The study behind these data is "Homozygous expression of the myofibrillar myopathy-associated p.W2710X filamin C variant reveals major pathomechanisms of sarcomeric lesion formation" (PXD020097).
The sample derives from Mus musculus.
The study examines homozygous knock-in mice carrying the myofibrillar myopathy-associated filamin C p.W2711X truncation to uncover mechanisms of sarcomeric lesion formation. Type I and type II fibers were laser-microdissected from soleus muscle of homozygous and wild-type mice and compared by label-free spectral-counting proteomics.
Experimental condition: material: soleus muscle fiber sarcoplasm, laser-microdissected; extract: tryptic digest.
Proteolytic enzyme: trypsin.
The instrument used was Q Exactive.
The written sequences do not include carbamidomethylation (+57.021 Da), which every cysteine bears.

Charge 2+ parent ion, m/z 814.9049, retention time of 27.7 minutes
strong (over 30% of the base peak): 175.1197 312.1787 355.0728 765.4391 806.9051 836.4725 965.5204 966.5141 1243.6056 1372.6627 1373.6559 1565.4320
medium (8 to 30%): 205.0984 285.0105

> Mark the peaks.
175.1197,y1
312.1787,y2
765.4391,y7
836.4725,y8
965.5204,y9
1243.6056,y11
1372.6627,y12

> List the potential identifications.
KQEYDEAGPSIVHR (0.99)

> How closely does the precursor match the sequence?
Error in ppm: -0.1 (calculated m/z 814.9050).

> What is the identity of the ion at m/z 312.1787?
The annotation at m/z 312.1787 is y2, which stands for the last 2 residues (HR), charge 1+.